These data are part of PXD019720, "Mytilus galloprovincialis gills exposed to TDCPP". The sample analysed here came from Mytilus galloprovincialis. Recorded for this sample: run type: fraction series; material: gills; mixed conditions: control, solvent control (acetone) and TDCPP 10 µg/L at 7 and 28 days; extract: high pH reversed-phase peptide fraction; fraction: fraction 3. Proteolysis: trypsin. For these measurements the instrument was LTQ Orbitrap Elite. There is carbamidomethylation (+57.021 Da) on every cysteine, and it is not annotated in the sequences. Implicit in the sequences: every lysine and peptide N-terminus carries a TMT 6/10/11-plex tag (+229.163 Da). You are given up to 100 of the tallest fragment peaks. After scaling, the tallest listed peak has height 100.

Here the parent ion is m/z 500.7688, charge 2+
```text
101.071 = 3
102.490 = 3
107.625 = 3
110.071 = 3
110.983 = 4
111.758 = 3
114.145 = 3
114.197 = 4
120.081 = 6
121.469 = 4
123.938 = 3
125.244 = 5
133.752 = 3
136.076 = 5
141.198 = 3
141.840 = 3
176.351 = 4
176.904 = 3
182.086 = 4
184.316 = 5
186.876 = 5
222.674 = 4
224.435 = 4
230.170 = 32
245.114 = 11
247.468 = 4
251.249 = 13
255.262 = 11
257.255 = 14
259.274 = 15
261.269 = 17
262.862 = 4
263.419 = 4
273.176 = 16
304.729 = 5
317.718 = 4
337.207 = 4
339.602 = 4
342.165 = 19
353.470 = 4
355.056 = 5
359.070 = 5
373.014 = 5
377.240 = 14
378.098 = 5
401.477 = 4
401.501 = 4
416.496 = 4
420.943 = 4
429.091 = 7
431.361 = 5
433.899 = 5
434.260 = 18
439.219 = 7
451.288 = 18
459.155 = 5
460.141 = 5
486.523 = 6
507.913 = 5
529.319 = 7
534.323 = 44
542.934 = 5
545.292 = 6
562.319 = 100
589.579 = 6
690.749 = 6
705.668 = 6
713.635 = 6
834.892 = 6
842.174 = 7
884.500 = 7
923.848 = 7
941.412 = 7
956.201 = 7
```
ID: FGQPPPE
ID confidence: probable
PTMs: only the fixed ones
Molecular formula: C44[13C]4H70N9[15N]O13
Calculated mass: 999.5228 Da
Error: +0.2 ppm
Matched intensity: 41%
Cleavages seen: 5 of 6
Source protein: Suppressor of tumorigenicity protein 13 (MGAL_10B089954, A0A8B6DGK3)
Species: Mytilus galloprovincialis
Measured neutral mass: 999.523 Da
Residues the ladder does not order: P6-E7
Peak assignments: 562.319: b3+, 534.323: a3+, 230.170: cleaved tag, 342.165: y3+, 434.260: b2+, 377.240: b1+, 245.114: y2+, 439.219: y4+, 120.081: F immonium, 545.292: b3-NH3+, 101.071: Q immonium